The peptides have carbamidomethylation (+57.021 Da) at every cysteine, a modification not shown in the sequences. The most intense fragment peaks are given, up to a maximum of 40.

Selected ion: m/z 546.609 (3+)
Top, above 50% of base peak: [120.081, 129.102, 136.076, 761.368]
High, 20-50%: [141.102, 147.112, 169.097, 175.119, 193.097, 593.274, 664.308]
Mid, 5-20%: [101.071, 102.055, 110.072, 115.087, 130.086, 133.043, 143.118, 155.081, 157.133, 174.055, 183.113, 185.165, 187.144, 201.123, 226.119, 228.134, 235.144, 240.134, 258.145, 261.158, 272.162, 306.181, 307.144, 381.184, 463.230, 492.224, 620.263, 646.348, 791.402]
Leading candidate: (carb)-MKLNISFPATGCQK
Confidence in the match: 90%
Modifications: carbamylation on the N-terminus | Protein: Small ribosomal subunit protein eS6 (RPS6, P62753) | Protein positions: 1-14 | Residues the ladder does not order: M1-F7, G11-Q13
Annotation:
Imm-Q 101.071
Imm-F 120.081
y1-18 129.102
y1-17 130.086
Imm-C(cam) 133.043
y1 147.112
y2-17 258.145
y7^2 381.184
y4 492.224
y5 593.274
y6 664.308
y7 761.368

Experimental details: Source species: Homo sapiens. Sample details: strain: HUVEC (primary human umbilical vein endothelial cells); material: endothelial cells; treatment: interleukin 1-beta; extract: nuclear protein fraction; method: label-free DDA, Q Exactive. Proteins were digested with trypsin. Peptides were fragmented with HCD.